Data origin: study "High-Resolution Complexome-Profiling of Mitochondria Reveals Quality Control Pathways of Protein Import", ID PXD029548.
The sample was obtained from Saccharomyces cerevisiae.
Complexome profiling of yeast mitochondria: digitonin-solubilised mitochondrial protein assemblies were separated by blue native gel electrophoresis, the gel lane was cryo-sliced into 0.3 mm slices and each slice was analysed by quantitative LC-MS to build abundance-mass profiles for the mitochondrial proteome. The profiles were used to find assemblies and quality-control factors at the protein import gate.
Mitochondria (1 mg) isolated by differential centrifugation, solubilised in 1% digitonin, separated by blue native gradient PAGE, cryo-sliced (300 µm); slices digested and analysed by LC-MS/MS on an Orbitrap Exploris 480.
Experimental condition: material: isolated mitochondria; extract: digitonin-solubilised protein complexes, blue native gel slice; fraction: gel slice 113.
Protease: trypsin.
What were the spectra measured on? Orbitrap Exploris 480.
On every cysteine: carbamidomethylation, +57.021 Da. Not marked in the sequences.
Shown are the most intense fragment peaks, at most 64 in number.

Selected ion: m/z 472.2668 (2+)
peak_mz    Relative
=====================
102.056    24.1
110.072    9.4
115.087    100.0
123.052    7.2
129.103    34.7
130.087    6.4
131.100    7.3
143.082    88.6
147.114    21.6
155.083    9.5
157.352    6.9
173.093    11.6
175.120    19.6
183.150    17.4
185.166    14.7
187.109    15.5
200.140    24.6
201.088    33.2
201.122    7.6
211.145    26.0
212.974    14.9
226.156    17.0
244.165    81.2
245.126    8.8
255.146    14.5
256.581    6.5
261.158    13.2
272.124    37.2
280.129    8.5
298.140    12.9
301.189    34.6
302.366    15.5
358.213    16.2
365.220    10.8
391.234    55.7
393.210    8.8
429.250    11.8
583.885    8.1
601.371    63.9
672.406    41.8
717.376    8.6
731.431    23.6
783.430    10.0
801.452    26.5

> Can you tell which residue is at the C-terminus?
Lysine, i.e. K.

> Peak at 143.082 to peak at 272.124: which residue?
The spacing comes out at 129.042. That corresponds to glutamate (E), residue mass 129.043.

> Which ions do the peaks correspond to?
147.11 is y1, 244.17 is y2, 391.23 is y3, 601.37 is y5, 301.19 is y5(2+), 672.41 is y6, 801.45 is y7, 143.08 is b2, 272.12 is b3, 129.10 is y1-H2O, 130.09 is y1-NH3, 226.16 is y2-H2O, 115.09 is a2, 173.09 is int AE-CO, 183.15 is int PI-CO, 201.09 is int AE, 211.15 is int PI, 245.13 is int FP, 261.16 is int IF, 280.13 is int EAP-H2O, 298.14 is int EAP, 358.21 is int PIF, 429.25 is int APIF, 102.06 is Imm-E

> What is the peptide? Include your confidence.
AAEAPIFPK
Estimated confidence: near certain

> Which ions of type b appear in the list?
b2 and b3.

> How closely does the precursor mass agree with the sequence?
The calculated m/z is 472.2660, so the error is +1.7 ppm.